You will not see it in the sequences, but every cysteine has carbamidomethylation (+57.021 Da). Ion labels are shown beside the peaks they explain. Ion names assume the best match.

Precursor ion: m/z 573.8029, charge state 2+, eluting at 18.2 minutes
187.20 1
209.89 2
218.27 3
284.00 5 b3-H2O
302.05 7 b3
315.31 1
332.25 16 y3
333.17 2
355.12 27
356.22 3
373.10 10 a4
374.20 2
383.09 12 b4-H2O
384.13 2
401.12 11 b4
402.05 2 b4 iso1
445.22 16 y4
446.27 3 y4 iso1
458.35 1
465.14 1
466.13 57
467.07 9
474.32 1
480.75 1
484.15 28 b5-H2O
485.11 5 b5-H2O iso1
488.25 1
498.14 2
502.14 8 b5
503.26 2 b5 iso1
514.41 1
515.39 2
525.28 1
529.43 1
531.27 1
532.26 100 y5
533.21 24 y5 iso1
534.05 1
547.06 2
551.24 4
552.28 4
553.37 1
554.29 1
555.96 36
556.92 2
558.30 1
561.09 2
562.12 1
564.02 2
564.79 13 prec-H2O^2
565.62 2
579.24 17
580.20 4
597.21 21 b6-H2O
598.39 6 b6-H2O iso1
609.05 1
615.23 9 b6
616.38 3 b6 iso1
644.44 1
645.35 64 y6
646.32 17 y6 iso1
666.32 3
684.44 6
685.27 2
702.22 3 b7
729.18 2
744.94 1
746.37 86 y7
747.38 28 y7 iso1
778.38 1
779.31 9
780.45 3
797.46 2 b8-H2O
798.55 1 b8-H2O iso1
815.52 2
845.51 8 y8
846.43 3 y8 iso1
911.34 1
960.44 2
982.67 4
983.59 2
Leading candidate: EGDVTISINAK
Reliability: confident, 99%
Close rivals: none
Formula: C48H83N13O19; Monoisotopic mass: 1145.5928 Da; Mass error: -1.4 ppm; Bond coverage: 6 of 10; Protein: Flagellin C (flaC, P0C6C5); Observed mass: 1145.591 Da; Order not fixed by the main ion series: E1-D3, N9-K11

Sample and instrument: The analysed material came from Vibrio cholerae. The sample: strain: N16961 (El Tor O1); material: culture supernatant; genotype: wild type; medium: LB broth; fraction: gel segment 10. Protease for the digest: trypsin. Which instrument? LTQ Orbitrap Velos. Fragment masses are of low resolution, good to about 0.5 m/z.